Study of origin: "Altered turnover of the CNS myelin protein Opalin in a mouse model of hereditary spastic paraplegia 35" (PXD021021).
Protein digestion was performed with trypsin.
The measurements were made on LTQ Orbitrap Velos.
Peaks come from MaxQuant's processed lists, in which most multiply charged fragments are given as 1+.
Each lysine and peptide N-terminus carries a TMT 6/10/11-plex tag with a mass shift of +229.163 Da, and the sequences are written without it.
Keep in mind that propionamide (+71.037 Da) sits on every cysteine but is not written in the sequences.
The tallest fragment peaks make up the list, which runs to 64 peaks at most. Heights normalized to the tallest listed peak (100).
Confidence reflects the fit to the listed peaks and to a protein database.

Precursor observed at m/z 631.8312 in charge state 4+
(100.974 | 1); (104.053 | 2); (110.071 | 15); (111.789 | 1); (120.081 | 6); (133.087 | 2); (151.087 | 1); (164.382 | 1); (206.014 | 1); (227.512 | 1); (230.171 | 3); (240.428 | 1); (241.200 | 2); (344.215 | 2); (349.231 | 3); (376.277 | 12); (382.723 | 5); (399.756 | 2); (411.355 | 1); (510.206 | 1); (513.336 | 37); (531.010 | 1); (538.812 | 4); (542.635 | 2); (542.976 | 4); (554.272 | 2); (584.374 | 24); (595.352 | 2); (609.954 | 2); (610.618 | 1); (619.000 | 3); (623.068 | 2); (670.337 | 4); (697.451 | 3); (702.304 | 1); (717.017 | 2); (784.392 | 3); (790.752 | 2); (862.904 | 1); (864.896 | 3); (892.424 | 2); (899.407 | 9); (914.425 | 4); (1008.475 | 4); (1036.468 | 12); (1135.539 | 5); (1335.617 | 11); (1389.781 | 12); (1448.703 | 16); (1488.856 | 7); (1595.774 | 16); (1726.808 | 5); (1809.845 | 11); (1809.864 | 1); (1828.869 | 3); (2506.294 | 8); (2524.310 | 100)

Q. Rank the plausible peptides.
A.
#1 NPNDNDHVEAIFMTLAHK | near certain

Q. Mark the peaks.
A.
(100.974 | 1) ?; (104.053 | 2) immonium M; (110.071 | 15) immonium H; (111.789 | 1) ?; (120.081 | 6) immonium F; (133.087 | 2) ?; (151.087 | 1) ?; (164.382 | 1) ?; (206.014 | 1) ?; (227.512 | 1) ?; (230.171 | 3) tag ion; (240.428 | 1) ?; (241.200 | 2) ?; (344.215 | 2) b1+; (349.231 | 3) y4++; (376.277 | 12) y1+; (382.723 | 5) ?; (399.756 | 2) y5++; (411.355 | 1) ?; (510.206 | 1) ?; (513.336 | 37) y2+; (531.010 | 1) ?; (538.812 | 4) y7++; (542.635 | 2) y12+++; (542.976 | 4) ?; (554.272 | 2) ?; (584.374 | 24) y3+; (595.352 | 2) y8++; (609.954 | 2) ?; (610.618 | 1) ?; (619.000 | 3) y14+++; (623.068 | 2) ?; (670.337 | 4) b4+; (697.451 | 3) y4+; (702.304 | 1) ?; (717.017 | 2) b17+++; (784.392 | 3) ?; (790.752 | 2) ?; (862.904 | 1) ?; (864.896 | 3) ?; (892.424 | 2) ?; (899.407 | 9) b6+; (914.425 | 4) b14++; (1008.475 | 4) a7+; (1036.468 | 12) b7+; (1135.539 | 5) b8+; (1335.617 | 11) b10+; (1389.781 | 12) y10+; (1448.703 | 16) b11+; (1488.856 | 7) y11+; (1595.774 | 16) b12+; (1726.808 | 5) b13+; (1809.845 | 11) b14-H2O+; (1809.864 | 1) ?; (1828.869 | 3) ?; (2506.294 | 8) ?; (2524.310 | 100) parent+

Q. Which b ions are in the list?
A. b1, b4, b6, b7, b8, b10, b11, b12, b13, b14 and b17.

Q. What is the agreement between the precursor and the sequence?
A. m/z (calc) = 631.8309; error = +0.4 ppm.